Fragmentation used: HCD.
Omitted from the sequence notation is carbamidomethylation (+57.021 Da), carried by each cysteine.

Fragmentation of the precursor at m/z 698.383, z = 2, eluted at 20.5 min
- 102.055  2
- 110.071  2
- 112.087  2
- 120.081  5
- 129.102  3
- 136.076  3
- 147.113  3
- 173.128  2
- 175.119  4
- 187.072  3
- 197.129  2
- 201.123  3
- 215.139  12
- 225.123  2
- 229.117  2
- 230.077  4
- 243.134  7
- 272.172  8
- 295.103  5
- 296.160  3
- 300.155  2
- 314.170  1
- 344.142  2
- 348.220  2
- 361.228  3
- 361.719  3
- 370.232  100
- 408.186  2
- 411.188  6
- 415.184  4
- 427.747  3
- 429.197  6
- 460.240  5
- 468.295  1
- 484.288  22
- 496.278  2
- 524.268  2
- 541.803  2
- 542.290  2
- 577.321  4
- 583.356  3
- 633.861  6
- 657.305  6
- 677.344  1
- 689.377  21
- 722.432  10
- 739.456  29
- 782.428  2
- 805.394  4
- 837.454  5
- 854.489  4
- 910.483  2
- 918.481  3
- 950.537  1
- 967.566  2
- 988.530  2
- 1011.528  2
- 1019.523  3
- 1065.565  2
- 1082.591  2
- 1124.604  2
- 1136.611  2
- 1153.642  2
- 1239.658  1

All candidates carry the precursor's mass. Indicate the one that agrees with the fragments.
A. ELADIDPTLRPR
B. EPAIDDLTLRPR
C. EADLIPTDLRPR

A, peptide ELADIDPTLRPR. Ion matches (b and y): 19 for A, 4 for B and 10 for C.

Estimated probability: 0.99
Ions assigned:
370.232  y6++
739.456  y6+
484.288  y8++
689.377  prec-H2O++
215.139  a2+
722.432  y6-NH3+
272.172  y2+
243.134  b2+
633.861  y11++
411.188  b4-H2O+
657.305  b6+
429.197  b4+
837.454  y7-NH3+
854.489  y7+
415.184  internal-ADID
577.321  y10++
175.119  y1+
361.719  y6-NH3++
201.123  internal-DI-CO
427.747  y7++
296.160  b3-H2O+
361.228  y6-H2O++
187.072  internal-AD
542.290  b5+
1065.565  y9-NH3+
1153.642  y10+
225.123  b2-H2O+
1082.591  y9+
1136.611  y10-NH3+
229.117  internal-DI
112.087  imm R-NH3
541.803  y9++
300.155  internal-LAD
524.268  b5-H2O+
967.566  y8+
102.055  a1+
344.142  internal-DID
1124.604  b10+
468.295  internal-PTLR
950.537  y8-NH3+
314.170  b3+